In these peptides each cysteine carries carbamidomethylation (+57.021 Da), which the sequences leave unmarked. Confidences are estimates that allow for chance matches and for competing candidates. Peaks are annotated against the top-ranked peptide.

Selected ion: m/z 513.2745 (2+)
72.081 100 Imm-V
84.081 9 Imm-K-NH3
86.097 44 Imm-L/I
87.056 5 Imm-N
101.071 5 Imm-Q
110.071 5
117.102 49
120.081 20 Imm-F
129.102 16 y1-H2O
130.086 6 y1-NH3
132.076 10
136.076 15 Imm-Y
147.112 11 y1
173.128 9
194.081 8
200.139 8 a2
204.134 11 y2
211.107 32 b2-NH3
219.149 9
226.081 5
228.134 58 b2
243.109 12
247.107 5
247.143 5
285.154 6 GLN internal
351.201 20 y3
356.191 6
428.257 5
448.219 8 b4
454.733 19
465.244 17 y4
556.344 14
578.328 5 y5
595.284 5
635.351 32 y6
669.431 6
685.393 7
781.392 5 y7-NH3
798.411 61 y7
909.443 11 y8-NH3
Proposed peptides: {"VQYGLNFGK": "firm, 99%"}
Mods: none
Explained intensity: 74%
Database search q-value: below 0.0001
Neutral mass: 1024.534 Da
Order taken from the database: V1-Q2

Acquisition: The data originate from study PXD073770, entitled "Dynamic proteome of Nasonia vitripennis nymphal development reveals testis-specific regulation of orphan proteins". Sample source (organism): Nasonia vitripennis. Protease for the digest: trypsin. Spectra were acquired on Q Exactive HF.